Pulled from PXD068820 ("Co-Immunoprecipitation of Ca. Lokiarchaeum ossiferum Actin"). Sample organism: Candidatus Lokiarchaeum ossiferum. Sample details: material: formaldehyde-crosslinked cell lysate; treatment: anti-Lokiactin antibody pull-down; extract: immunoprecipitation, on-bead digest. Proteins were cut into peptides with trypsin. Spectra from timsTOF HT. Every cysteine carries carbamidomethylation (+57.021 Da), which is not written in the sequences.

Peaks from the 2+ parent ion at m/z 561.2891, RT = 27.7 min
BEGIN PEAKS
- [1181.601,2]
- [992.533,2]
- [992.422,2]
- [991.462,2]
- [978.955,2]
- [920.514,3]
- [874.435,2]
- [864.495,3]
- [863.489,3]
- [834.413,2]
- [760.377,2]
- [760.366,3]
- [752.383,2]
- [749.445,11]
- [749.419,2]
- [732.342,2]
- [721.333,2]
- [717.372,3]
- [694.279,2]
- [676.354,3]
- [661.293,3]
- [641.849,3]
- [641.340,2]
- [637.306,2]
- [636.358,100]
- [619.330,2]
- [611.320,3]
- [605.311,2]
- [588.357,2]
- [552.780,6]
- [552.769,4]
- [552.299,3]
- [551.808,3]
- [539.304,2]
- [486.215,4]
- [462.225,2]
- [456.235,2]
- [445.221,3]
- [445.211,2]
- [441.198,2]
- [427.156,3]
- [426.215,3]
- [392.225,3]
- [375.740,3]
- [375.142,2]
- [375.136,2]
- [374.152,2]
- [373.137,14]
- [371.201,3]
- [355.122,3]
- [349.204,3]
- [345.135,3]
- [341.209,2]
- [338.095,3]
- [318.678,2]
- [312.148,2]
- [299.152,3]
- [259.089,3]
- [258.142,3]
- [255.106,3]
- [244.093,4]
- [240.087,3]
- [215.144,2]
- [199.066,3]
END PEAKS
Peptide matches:
1. [Acetyl]-SENIPLHNR [0.99]
Cleavages seen: 6 of 8
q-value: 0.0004
Protein: EXPERA domain-containing protein (NEF87_000535, A0ABY6HL72)
Location: 2-10
Species: Candidatus Lokiarchaeum
Residues the ladder does not order: H7-R9
Interpreted peaks: {"426.22": "y3+", "539.30": "y4+", "636.36": "y5+", "318.68": "y5++", "749.45": "y6+", "863.49": "y7+", "992.53": "y8+", "259.09": "b2+", "373.14": "b3+", "486.22": "b4+", "619.33": "y5-NH3+", "355.12": "b3-H2O+", "345.14": "a3+", "552.78": "precursor-NH3++", "244.09": "internal-EN", "864.50": "y7+ isotope"}